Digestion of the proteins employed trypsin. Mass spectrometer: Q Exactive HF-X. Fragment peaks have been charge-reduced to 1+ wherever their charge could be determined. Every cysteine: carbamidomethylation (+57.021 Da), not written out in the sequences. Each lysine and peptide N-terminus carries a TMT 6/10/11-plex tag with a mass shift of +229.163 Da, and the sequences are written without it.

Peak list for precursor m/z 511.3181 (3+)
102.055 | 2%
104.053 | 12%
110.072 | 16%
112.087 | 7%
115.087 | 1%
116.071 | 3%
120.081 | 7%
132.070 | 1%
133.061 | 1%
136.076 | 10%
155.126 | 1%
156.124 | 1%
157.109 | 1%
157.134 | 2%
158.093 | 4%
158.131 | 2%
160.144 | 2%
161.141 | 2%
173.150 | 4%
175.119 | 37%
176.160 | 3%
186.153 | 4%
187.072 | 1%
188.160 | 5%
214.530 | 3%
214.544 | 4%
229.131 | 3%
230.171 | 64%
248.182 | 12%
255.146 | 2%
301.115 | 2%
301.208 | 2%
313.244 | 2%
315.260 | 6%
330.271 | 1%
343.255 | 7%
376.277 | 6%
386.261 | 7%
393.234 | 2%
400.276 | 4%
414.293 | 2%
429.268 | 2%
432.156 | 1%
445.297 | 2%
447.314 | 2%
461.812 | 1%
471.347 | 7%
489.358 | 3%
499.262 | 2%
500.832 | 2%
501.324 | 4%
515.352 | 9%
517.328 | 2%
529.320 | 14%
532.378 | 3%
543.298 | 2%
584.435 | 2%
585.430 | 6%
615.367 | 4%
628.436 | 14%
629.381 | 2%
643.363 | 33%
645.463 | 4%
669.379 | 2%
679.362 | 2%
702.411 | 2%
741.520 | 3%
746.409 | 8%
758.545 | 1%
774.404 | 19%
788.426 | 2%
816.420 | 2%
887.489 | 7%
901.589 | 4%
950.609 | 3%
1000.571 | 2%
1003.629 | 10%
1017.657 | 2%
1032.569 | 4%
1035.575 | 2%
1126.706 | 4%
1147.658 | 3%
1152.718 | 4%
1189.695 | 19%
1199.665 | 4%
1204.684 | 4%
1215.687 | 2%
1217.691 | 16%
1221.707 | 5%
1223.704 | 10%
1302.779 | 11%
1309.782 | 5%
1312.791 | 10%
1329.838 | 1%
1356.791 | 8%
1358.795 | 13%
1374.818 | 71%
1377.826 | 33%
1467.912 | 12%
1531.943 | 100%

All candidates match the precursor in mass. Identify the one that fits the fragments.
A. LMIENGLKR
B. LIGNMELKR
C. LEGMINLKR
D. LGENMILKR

Answer: D

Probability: 0.99
Explained peaks: {"Imm-E": 102.055, "Imm-M": 104.053, "Imm-R-NH3": 112.087, "y1-H2O": 157.109, "y1-NH3": 158.093, "y1": 175.119, "cleaved tag": 230.171, "internal-GEN": 301.115, "a1": 315.260, "b1": 343.255, "b2": 400.276, "internal-GENM": 432.156, "y5(2+)": 445.297, "a3": 501.324, "y2-NH3": 515.352, "b3": 529.320, "y2": 532.378, "internal-ILK": 584.435, "a4": 615.367, "y3-NH3": 628.436, "b4": 643.363, "y3": 645.463, "y4-NH3": 741.520, "a5": 746.409, "y4": 758.545, "b5": 774.404, "b6": 887.489, "b7": 1000.571, "y6": 1003.629, "y8": 1189.695, "precursor": 1531.943}